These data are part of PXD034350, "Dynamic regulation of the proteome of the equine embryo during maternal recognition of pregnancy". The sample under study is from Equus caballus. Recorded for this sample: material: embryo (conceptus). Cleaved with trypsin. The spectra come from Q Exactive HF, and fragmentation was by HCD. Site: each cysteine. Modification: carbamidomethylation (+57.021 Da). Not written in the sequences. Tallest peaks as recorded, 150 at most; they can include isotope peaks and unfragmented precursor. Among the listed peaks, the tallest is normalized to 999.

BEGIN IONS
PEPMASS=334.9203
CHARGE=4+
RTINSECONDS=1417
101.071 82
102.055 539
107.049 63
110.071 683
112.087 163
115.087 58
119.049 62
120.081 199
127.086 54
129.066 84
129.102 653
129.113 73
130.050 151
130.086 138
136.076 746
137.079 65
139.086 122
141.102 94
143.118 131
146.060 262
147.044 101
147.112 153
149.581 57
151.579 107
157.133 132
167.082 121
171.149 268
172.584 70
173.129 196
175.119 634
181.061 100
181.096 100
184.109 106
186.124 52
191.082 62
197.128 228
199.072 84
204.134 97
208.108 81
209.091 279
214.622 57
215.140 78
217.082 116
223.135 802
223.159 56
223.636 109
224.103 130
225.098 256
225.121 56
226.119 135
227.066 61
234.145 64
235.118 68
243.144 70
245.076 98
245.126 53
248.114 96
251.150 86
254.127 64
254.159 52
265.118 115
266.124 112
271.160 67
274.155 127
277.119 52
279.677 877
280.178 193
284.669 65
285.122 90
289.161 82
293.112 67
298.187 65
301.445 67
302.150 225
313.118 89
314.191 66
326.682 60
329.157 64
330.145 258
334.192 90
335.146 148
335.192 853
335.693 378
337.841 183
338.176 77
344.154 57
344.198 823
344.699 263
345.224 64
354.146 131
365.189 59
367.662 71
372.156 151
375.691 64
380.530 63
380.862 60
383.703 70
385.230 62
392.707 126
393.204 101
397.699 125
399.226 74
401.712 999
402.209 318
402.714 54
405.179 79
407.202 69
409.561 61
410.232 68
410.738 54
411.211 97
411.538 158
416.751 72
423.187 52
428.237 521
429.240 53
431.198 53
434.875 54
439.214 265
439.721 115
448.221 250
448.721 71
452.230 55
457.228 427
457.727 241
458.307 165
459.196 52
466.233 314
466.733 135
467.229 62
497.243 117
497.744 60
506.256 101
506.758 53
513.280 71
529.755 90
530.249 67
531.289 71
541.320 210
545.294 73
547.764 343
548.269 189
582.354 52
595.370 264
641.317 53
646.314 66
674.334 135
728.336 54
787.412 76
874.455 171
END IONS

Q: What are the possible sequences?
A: NKYEDEINRR, probability 0.99

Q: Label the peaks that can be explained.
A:
  102.055 Imm-E
  112.087 Imm-R-NH3
  129.113 Imm-R
  136.076 Imm-Y
  137.079 Imm-Y iso1
  175.119 y1
  214.622 y3-NH3++
  223.135 y3++
  223.636 y3++ iso1
  226.119 b2-NH3
  243.144 b2
  271.160 y4-NH3++
  279.677 y4++
  280.178 y4++ iso1
  314.191 y2-NH3
  344.198 y5++
  344.699 y5++ iso1
  392.707 y6-H2O++
  401.712 y6++
  428.237 y3-NH3
  429.240 y3-NH3 iso1
  457.228 y7-H2O++
  457.727 y7-H2O++ iso1
  466.233 y7++
  466.733 y7++ iso1
  513.280 internal EINR
  541.320 y4-NH3
  547.764 y8++
  548.269 y8++ iso1

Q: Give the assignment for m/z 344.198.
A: Assignment for m/z 344.198: y5++, i.e. the last 5 residues (EINRR), charge 2+.

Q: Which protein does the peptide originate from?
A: Keratin, type II cytoskeletal 7 (KRT7, A0A5F5Q155), residues 178 to 187.

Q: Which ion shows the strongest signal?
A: The m/z 401.712 peak is y6++, meaning the last 6 residues (DEINRR), charge 2+.

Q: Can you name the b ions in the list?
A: b2.